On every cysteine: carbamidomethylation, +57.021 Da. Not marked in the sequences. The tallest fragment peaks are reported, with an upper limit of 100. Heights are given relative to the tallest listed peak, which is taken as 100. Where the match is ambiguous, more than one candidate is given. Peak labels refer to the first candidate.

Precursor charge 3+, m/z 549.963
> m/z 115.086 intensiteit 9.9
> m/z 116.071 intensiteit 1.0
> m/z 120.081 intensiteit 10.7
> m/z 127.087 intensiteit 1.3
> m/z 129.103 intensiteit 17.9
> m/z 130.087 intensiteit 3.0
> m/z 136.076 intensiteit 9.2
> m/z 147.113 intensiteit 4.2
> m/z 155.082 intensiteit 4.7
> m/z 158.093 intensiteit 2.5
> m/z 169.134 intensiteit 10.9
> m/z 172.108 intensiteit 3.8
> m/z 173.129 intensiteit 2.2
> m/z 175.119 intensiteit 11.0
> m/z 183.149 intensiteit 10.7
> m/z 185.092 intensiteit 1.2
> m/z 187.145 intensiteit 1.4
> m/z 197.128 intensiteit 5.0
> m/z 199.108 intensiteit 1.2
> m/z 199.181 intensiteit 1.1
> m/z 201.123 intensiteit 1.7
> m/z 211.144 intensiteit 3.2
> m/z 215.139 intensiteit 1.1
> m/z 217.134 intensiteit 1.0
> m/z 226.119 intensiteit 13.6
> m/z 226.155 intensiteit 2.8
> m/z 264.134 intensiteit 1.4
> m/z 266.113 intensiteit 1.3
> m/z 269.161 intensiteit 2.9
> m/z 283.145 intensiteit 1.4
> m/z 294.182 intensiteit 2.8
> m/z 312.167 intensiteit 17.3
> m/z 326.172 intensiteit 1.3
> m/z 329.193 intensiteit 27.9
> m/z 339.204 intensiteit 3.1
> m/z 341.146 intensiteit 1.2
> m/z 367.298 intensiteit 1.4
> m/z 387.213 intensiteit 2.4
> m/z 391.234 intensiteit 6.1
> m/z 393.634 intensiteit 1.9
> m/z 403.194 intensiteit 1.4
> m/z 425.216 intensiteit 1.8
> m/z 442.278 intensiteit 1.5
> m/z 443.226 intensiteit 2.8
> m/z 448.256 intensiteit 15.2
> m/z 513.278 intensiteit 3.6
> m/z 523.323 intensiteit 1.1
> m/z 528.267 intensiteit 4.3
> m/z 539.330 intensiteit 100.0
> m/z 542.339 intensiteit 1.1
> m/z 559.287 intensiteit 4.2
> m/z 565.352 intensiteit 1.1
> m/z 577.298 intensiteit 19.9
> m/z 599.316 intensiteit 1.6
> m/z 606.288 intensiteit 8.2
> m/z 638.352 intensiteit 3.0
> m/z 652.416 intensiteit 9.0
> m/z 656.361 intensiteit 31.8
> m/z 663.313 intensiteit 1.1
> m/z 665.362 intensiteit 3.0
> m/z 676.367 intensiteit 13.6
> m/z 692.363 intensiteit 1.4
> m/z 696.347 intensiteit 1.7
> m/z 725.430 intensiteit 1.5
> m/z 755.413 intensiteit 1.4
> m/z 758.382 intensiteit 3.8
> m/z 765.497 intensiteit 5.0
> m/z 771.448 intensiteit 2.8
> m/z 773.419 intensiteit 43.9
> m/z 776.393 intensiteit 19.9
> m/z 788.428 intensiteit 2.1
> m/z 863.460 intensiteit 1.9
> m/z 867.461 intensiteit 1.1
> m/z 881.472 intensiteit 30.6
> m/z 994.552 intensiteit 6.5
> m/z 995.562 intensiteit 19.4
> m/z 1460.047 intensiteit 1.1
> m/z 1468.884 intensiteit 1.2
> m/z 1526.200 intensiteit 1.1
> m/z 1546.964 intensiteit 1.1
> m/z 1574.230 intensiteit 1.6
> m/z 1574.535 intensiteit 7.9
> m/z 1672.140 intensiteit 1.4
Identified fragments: 147.113 [y1] | 294.182 [y2] | 391.234 [y3] | 448.256 [y4] | 577.298 [y5] | 676.367 [y6] | 773.419 [y7] | 387.213 [y7^2+] | 443.226 [b4] | 606.288 [b5] | 776.393 [b7] | 129.103 [y1-H2O] | 130.087 [y1-NH3] | 559.287 [y5-H2O] | 755.413 [y7-H2O] | 120.081 [b2-H2O^2+] | 425.216 [b4-H2O] | 758.382 [b7-H2O] | 326.172 [int PVE] | 136.076 [imm Y]
Potential peptides:
#1 KQADYLGVPVEGPFK, probability 98%
PTMs: none | Molecular formula: C77H118N18O22 | Calculated monoisotopic mass: 1646.8668 Da | Bonds covered: 10 of 14 | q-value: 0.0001 | Precursor neutral mass: 1646.867 Da | Order taken from the database: K1-D4, L6-G7
Likely interfering peptide: KPTTIDPQLIPIPGR (3+), giving 175.119 [y1] | 226.155 [b2] | 329.193 [y3] | 442.278 [y4] | 539.330 [y5] | 652.416 [y6] | 656.361 [b6] | 765.497 [y7] | 881.472 [b8] | 994.552 [b9]

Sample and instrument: organism=Schistosoma mansoni. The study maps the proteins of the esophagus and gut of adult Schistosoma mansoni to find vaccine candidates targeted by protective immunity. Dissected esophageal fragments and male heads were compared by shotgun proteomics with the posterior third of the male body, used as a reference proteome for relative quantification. Experimental condition: material: esophageal fragment; time: adult, 45 days after mouse infection. Enzyme used for proteolysis: trypsin.